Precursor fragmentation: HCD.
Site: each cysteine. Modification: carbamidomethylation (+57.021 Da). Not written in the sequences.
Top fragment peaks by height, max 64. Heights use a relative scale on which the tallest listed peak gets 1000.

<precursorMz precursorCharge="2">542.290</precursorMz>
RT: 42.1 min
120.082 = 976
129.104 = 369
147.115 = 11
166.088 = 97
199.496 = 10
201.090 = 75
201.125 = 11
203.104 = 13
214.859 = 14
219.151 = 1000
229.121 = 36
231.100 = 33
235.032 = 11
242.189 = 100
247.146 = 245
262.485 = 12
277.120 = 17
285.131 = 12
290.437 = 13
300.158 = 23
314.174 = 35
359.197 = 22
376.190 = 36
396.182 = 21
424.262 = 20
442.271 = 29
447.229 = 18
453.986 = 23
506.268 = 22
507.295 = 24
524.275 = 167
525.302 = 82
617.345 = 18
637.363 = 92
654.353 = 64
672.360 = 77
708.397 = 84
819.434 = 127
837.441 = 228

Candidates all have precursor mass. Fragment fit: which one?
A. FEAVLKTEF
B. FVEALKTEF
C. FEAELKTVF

B. Matched b and y fragment ions: 6 for A, 9 for B and 3 for C.

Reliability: 90%
Annotation: 120.08 [immonium F], 166.09 [y1], 201.09 [int EA], 201.13 [int VE-CO], 203.10 [int TE-CO], 219.15 [a2], 229.12 [int VE], 231.10 [int TE], 242.19 [int LK], 247.15 [b2], 277.12 [y2-H2O], 300.16 [int VEA], 314.17 [int EAL], 359.20 [int KTE], 376.19 [b3], 396.18 [y3], 442.27 [int EALK], 447.23 [b4], 506.27 [y4-H2O], 524.28 [y4], 637.36 [y5], 708.40 [y6], 819.43 [y7-H2O], 837.44 [y7]